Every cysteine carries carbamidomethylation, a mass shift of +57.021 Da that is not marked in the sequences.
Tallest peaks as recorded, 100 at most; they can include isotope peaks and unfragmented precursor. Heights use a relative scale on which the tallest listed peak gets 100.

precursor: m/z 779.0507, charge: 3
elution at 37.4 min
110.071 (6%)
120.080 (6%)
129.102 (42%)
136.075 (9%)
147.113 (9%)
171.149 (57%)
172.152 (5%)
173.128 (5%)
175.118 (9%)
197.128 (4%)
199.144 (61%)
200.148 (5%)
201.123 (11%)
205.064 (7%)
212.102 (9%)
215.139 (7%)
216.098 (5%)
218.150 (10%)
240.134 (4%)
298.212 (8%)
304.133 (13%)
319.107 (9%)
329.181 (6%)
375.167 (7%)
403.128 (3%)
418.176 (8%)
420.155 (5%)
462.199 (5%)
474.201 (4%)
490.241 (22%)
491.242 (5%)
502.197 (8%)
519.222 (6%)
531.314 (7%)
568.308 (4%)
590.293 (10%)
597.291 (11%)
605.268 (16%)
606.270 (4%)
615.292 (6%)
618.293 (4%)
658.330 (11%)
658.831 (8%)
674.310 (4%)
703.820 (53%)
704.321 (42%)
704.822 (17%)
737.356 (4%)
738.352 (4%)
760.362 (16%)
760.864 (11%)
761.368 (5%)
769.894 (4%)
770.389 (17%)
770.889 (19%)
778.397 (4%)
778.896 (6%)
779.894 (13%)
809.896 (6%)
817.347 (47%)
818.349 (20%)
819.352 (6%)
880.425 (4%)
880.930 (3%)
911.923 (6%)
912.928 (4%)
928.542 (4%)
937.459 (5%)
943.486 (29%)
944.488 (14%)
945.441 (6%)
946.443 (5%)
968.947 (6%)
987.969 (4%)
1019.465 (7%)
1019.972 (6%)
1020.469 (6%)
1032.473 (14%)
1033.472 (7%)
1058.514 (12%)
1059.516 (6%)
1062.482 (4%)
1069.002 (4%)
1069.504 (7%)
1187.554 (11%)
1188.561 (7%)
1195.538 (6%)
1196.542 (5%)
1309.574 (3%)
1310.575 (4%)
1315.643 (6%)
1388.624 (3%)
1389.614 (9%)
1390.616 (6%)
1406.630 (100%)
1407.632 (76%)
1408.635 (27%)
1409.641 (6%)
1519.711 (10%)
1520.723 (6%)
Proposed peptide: VVVTNGM[Oxidation]VIPNYSKPDDWER - 0.99
PTMs: oxidation on M7 | Elemental formula: C103H159N27O33S | Precursor mass error: -0.5 ppm | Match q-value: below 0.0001 | Protein: Urocanate hydratase (hutU, A0A2A6EE48) | Residues: 176-195 | Taxon: Prevotella intermedia | Observed mass: 2334.130 Da
Peak labels: Imm-Y (136.075), a2 (171.149), a2 iso1 (172.152), internal VT-CO (173.128), y1 (175.118), b2 (199.144), b2 iso1 (200.148), internal VT (201.123), internal GM[Oxidation] (205.064), internal PN (212.102), internal TN (216.098), b3 (298.212), internal GM[Oxidation]V (304.133), internal NGM[Oxidation] (319.107), internal PNY (375.167), internal NGM[Oxidation]V (418.176), internal TNGM[Oxidation] (420.155), internal PNYS (462.199), y3 (490.241), y3 iso1 (491.242), internal PNYSK (590.293), y4 (605.268), y4 iso1 (606.270), y11²⁺ (703.820), y11²⁺ iso1 (704.321), y11²⁺ iso2 (704.822), y12²⁺ (760.362), y12²⁺ iso1 (760.864), y12²⁺ iso2 (761.368), y13²⁺ (809.896), y6 (817.347), y6 iso1 (818.349), y6 iso2 (819.352), y15²⁺ (911.923), y7 (945.441), y7 iso1 (946.443), y16²⁺ (968.947), y17²⁺ (1019.465), y17²⁺ iso1 (1019.972), y17²⁺ iso2 (1020.469), y8 (1032.473), y8 iso1 (1033.472), y18²⁺ (1069.002), y18²⁺ iso1 (1069.504), y9 (1195.538), y9 iso1 (1196.542), y10 (1309.574), y10 iso1 (1310.575), y11-H2O (1388.624), y11-NH3 (1389.614), y11-NH3 iso1 (1390.616), y11 (1406.630), y11 iso1 (1407.632), y11 iso2 (1408.635), y11 iso3 (1409.641), y12 (1519.711), y12 iso1 (1520.723)

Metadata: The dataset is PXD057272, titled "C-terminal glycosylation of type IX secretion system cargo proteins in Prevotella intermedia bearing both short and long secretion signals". The sample was taken from Prevotella intermedia ATCC 25611 = DSM 20706. Recorded for this sample: strain: ATCC 25611; medium: brain-heart infusion and tryptic soy broth with hemin, vitamin K and cysteine; time: 24 h growth. Proteins were cut into peptides with trypsin. MS/MS acquired on Orbitrap Fusion Lumos.